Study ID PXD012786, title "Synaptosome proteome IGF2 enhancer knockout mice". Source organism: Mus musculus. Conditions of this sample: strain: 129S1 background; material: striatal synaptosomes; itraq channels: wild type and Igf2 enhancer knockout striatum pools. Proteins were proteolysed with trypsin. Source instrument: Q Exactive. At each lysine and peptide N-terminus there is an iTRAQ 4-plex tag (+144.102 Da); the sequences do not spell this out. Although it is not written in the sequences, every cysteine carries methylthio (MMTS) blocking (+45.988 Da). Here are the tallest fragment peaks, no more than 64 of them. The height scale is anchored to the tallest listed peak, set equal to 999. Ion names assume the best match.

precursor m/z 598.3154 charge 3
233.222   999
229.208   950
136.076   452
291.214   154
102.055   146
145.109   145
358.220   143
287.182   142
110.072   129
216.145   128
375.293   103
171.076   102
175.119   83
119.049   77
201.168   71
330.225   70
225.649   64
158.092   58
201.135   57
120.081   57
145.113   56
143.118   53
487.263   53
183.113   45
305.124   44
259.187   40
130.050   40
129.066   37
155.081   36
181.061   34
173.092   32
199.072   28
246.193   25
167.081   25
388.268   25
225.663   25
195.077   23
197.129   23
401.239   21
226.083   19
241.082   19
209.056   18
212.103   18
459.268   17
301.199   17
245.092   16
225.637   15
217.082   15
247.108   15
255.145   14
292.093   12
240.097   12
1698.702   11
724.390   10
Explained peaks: 291.214: y1 | 388.268: y2 | 216.145: b1 | 287.182: b2 | 358.220: b3 | 487.263: b4 | 259.187: a2 | 330.225: a3 | 459.268: a4 | 102.055: immonium E | 136.076: immonium Y | 145.109: cleaved tag
First choice: AAAEVNQEYGLDPK
Reliability: 0.90
Modifications: only the fixed ones | Chemical formula: C73[13C]6H125N19[15N]2O26 | Theoretical neutral mass: 1791.9247 Da | Bond coverage: 6 of 13 | Neutral mass: 1791.924 Da | Stretches of unproven order: V5-D12